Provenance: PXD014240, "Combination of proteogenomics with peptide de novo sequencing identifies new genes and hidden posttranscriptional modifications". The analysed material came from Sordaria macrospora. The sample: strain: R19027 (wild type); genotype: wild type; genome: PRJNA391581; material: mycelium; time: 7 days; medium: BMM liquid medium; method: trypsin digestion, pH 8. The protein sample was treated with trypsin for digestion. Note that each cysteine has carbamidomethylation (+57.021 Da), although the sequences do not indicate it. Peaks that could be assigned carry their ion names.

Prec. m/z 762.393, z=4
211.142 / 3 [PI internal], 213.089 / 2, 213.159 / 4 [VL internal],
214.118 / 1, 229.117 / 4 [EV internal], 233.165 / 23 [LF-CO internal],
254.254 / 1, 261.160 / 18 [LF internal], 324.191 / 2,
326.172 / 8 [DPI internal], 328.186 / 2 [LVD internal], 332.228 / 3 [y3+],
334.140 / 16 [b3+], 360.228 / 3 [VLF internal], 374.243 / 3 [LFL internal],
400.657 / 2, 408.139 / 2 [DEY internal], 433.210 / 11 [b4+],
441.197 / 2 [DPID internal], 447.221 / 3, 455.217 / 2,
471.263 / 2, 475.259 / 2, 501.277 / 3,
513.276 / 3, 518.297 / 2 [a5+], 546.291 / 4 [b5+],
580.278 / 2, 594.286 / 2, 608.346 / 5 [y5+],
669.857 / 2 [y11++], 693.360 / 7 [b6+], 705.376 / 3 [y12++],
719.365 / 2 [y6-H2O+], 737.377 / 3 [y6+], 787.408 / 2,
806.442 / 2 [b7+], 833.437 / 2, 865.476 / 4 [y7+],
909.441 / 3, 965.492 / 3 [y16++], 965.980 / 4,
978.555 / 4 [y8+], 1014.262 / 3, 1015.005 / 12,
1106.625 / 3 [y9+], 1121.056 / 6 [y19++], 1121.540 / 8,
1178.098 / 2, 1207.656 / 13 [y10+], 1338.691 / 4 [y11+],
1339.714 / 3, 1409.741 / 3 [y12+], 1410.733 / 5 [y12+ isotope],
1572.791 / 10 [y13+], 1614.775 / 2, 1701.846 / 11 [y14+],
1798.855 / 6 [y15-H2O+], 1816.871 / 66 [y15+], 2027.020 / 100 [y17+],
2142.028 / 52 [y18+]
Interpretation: GFEVLFLVDPIDEYAMTQLKEFEGKK (firm)
Modifications: none
Theoretical neutral mass: 3045.5409 Da
Cleavages seen: 20 of 25
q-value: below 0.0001
Protein: Histidine kinase/HSP90-like ATPase domain-containing protein (SMACR_04445, A0A8S8ZWW4)
Location: 494-519
Organism: Sordaria macrospora
Measured neutral mass: 3045.543 Da
Order taken from the database: G1-E3, F22-E23, G24-K26